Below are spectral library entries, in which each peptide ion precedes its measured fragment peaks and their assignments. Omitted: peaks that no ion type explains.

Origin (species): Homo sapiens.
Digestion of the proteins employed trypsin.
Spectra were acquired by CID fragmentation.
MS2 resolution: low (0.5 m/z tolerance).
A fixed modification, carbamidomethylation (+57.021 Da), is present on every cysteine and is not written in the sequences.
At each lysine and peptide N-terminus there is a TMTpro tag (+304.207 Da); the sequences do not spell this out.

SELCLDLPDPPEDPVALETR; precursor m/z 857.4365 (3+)
276.16 6 y2+
405.21 17 y3+
406.10 4 y3+ isotope
511.75 9 b6++
518.25 9 y4+
521.27 4 b2+
568.27 17 b7++
589.34 6 y5+
612.34 100 y11++
634.33 14 b3+
635.34 4 b3+ isotope
718.84 94 y13++
774.91 7 y14++
785.54 17 y7+
786.44 9 y7+ isotope
794.35 9 b4+
900.53 5 y8+
901.47 4 y8+ isotope
907.51 5 b5+
1022.53 27 b6+
1023.46 14 b6+ isotope
1027.45 11 b16++
1084.00 19 b17++
1126.53 5 y10+
1127.51 4 y10+ isotope
1135.61 99 b7+
1136.60 64 b7+ isotope
1223.61 26 y11+
1224.65 14 y11+ isotope
1347.66 38 b9+
1348.65 29 b9+ isotope
1435.69 19 y13+
1436.64 19 y13+ isotope
P(correct): 99%

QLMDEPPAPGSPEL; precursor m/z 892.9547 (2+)
358.20 10 y3+
359.15 1 y3+ isotope
581.31 7 y6-H2O+
599.33 78 y6+
600.29 13 y6+ isotope
677.40 1 b3+
792.39 3 b4+
864.50 24 y9+
865.47 6 y9+ isotope
883.91 3 precursor-H2O++
921.49 27 b5+
922.54 6 b5+ isotope
1018.56 1 b6+
1186.61 100 b8+
1187.60 30 b8+ isotope
1427.68 12 b11+
1428.65 4 b11+ isotope
P(correct): 99%

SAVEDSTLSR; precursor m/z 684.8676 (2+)
364.25 11 a1+
392.32 8 b1+
463.32 7 b2+
476.28 2 y4+
534.34 3 a3+
545.30 6 y5-H2O+
562.38 14 b3+
563.36 100 y5+
564.32 16 y5+ isotope
663.36 7 a4+
673.37 4 b4-H2O+
675.88 28 precursor-H2O++
678.40 11 y6+
679.28 2 y6+ isotope
691.39 4 b4+
806.49 79 b5+
807.41 22 y7+
875.51 3 b6-H2O+
893.45 4 b6+
906.48 7 y8+
976.49 6 b7-H2O+
977.55 7 y9+
978.48 3 y9+ isotope
994.54 6 b7+
1089.58 4 b8-H2O+
1107.69 5 b8+
1176.64 3 b9-H2O+
1194.65 7 b9+
1195.70 4 b9+ isotope
P(correct): 99%

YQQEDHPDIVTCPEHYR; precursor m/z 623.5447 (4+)
338.15 7 y2+
351.14 15 y5++
468.26 5 b1+
475.20 14 y3+
476.11 5 y3+ isotope
553.27 15 b6++
604.30 9 y4+
659.28 13 b8++
693.82 18 y11++
701.36 100 y5+
702.31 27 y5+ isotope
715.79 46 b9++
765.33 50 b10++
806.86 35 b11-H2O++
815.90 15 b11++
853.41 5 b4+
861.40 11 y6+
895.97 11 b12++
962.39 10 y7+
963.43 5 y7+ isotope
968.42 10 b5+
969.41 4 b5+ isotope
1105.50 5 b6+
P(correct): 99%